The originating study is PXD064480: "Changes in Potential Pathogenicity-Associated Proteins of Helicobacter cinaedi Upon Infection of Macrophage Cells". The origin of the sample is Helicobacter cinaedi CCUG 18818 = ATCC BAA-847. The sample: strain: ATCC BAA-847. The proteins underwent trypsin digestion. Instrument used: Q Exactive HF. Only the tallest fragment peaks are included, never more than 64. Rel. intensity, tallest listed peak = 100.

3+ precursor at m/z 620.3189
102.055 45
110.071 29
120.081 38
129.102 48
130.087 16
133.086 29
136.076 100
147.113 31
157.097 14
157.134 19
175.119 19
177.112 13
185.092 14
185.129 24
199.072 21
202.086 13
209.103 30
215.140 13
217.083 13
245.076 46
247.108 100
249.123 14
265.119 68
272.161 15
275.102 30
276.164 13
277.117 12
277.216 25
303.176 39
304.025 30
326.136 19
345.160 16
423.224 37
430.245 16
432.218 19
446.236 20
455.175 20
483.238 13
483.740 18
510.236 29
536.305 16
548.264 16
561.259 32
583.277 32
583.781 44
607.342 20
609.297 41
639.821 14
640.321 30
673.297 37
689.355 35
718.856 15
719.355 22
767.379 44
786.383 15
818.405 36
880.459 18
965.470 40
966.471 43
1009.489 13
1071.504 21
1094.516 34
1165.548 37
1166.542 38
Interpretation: AHKELSPSEIC[+57.0215]AIFEK
Confidence in the match: firm
Modified residues: carbamidomethylation on C11; Precursor error: +2.9 ppm; Share of listed intensity explained: 24%; Bond coverage: 8 of 15; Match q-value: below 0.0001; Taxon: Helicobacter cinaedi; Observed mass: 1857.935 Da
Fragment annotation: {"129.102": "y1-H2O", "102.055": "imm E", "767.379": "y6", "120.081": "imm F", "423.224": "y3", "147.113": "y1", "209.103": "b2", "110.071": "imm H", "719.355": "b13++ isotope", "607.342": "y5", "432.218": "y7-NH3++", "880.459": "y7", "536.305": "y4", "130.087": "y1-NH3", "718.856": "b13++", "1009.489": "y8"}
Probable second peptide in the scan: EYESALAEFEKEEQR/3 at m/z 619.96, with y1 175.119, y2 303.176, y4 561.259, y5 689.355, y6 818.405, y7 965.470, y8 1094.516, y9 1165.548